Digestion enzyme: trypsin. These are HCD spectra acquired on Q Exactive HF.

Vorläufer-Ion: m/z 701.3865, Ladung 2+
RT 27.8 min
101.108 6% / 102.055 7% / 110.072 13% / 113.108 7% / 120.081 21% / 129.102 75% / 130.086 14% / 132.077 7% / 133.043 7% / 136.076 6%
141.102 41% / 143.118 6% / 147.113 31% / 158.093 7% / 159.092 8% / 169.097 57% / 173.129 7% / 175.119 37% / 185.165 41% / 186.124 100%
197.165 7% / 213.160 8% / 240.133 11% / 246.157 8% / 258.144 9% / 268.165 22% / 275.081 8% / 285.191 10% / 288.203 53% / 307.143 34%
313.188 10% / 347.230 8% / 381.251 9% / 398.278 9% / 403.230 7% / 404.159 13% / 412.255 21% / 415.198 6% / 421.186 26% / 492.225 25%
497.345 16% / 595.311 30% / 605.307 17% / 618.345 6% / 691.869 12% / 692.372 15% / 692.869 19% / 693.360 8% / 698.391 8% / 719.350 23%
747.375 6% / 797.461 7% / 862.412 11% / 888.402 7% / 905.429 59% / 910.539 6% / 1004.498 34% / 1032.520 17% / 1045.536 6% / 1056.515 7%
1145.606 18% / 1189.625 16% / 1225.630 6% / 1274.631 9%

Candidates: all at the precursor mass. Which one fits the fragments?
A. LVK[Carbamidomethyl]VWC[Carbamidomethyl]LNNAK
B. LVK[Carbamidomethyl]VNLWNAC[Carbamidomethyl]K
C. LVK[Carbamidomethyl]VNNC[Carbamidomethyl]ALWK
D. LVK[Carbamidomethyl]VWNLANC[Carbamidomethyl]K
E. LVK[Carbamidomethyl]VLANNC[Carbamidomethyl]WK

D - LVK[Carbamidomethyl]VWNLANC[Carbamidomethyl]K.

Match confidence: 90%
Peak assignments: 129.102 y1-H2O+; 905.429 y7+; 185.165 a2+; 307.143 y2+; 1004.498 y8+; 147.113 y1+; 595.311 y9++; 421.186 y3+; 492.225 y4+; 719.350 y6+; 692.869 prec-NH3++; 605.307 y5+; 497.345 b4+; 1189.625 y9+; 130.086 y1-NH3+; 404.159 y3-NH3+; 285.191 int(VK[Carbamidomethyl]); 381.251 b3-NH3+; 398.278 b3+; 213.160 b2+; 275.081 int(NC[Carbamidomethyl]); 159.092 W immonium; 133.043 C(cam) immonium; 797.461 b6+; 888.402 y7-NH3+; 101.108 K immonium